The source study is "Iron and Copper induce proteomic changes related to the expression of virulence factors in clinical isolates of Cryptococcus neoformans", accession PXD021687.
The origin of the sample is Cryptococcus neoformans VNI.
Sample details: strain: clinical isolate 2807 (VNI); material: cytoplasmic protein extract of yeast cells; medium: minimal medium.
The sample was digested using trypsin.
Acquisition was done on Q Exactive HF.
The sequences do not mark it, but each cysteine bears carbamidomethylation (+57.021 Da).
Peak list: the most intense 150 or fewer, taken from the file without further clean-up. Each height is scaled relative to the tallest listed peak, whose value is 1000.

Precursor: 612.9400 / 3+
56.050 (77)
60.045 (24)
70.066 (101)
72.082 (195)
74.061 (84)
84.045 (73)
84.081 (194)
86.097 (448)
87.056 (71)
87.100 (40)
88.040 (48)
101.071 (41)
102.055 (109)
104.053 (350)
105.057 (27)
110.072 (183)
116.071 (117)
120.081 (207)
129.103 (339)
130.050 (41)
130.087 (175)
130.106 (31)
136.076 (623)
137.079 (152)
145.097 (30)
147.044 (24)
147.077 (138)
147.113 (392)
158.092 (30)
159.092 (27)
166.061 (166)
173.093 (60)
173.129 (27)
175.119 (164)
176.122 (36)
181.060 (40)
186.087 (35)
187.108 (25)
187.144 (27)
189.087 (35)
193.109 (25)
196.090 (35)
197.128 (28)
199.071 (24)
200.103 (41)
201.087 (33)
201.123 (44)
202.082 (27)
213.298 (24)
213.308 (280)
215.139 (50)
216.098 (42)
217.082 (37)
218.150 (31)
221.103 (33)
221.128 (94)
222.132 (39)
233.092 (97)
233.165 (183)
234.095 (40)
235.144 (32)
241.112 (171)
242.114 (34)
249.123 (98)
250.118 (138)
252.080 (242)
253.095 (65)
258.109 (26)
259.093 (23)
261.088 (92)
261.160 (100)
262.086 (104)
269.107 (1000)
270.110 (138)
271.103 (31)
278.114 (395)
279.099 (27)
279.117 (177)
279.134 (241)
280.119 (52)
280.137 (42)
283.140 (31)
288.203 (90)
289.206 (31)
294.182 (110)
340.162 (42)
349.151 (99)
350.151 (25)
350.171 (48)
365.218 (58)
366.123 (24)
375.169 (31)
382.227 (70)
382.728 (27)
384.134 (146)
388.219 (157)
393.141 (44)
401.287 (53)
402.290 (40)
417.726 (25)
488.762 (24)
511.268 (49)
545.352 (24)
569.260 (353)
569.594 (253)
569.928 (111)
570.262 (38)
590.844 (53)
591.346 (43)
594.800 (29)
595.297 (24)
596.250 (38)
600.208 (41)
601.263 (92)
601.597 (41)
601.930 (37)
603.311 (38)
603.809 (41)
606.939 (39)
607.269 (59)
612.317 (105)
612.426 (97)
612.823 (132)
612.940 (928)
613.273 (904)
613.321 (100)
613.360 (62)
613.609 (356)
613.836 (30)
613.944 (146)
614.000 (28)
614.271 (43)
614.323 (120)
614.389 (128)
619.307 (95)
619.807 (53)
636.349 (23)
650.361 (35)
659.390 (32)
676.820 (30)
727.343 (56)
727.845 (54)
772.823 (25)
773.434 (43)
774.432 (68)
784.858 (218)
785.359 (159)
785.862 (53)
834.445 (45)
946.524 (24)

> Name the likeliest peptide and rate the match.
* MHDTDSEEEIREAFK, confident, 99%

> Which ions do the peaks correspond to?
m/z 269.107: b2
m/z 612.940: parent 3+
m/z 613.273: parent 3+ M+1
m/z 86.097: immonium L/I
m/z 147.113: y1
m/z 613.609: parent 3+ M+2
m/z 569.260: y14 3+
m/z 104.053: immonium M
m/z 129.103: y1-H2O
m/z 569.594: y14 3+ M+1
m/z 784.858: y13 2+
m/z 120.081: immonium F
m/z 84.081: immonium K-NH3
m/z 110.072: immonium H
m/z 130.087: y1-NH3
m/z 241.112: a2
m/z 785.359: y13 2+ M+1
m/z 613.944: parent 3+ M+3
m/z 384.134: b3
m/z 270.110: b2 M+1
m/z 569.928: y14 3+ M+2
m/z 294.182: y2
m/z 102.055: immonium E
m/z 619.307: y10 2+
m/z 74.061: y1 2+
m/z 84.045: immonium E-H2O
m/z 382.227: y6 2+
m/z 607.269: parent-NH3 3+
m/z 365.218: y3
m/z 727.343: y12 2+
m/z 727.845: y12 2+ M+1
m/z 619.807: y10 2+ M+1
m/z 785.862: y13 2+ M+2
m/z 511.268: y8 2+
m/z 88.040: immonium D
m/z 600.208: b5
m/z 87.100: immonium L/I M+1
m/z 606.939: parent-H2O 3+
m/z 570.262: y14 3+ M+3
m/z 650.361: y5
m/z 242.114: a2 M+1
m/z 130.106: y1-H2O M+1
m/z 676.820: y11 2+
m/z 382.728: y6 2+ M+1
m/z 105.057: immonium M M+1
m/z 366.123: b3-H2O
m/z 60.045: immonium S